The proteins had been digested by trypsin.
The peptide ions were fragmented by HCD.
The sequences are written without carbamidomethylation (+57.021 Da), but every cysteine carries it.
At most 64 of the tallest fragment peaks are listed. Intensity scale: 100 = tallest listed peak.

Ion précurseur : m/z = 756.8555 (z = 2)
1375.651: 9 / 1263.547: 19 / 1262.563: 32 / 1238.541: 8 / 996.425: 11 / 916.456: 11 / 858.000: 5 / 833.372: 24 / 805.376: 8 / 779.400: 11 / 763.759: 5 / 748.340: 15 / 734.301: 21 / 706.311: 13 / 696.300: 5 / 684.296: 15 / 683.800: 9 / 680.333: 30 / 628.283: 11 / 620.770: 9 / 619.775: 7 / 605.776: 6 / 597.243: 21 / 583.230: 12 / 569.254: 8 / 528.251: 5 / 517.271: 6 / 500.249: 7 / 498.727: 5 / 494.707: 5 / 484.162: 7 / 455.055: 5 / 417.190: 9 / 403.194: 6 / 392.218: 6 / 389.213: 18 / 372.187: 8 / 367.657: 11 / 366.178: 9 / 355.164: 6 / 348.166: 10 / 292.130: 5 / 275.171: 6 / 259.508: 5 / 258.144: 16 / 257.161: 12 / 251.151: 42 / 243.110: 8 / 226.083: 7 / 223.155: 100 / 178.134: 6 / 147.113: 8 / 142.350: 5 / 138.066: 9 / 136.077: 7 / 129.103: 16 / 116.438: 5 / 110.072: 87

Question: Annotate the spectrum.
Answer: imm H (110.072); y1-H2O (129.103); imm Y (136.077); y1 (147.113); a2 (223.155); internal QN (243.110); b2 (251.151); y2-H2O (257.161); y2-NH3 (258.144); y2 (275.171); internal YQ (292.130); b3-H2O (348.166); b3 (366.178); b6++ (367.657); y3-NH3 (372.187); y3 (389.213); b7++ (417.190); internal DCAH (484.162); b8++ (498.727); y4-NH3 (500.249); y4 (517.271); a5 (569.254); b5 (597.243); b10++ (619.775); y5 (680.333); b11++ (683.800); b11++ iso1 (684.296); a6 (706.311); b6 (734.301); parent-NH3++ (748.340); y6 (779.400); a7 (805.376); b7 (833.372); y7 (916.456); b8 (996.425); b10 (1238.541); y10 (1262.563); y11 (1375.651)

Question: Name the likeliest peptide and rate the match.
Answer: HIDCAHVYQNQK
ID confidence: confident

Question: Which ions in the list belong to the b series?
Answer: b2, b3, b5, b6, b7, b8, b10 and b11.

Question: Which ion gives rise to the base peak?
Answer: m/z 223.155 is identified as a2, representing the first 2 residues (HI), charge 1+, minus CO.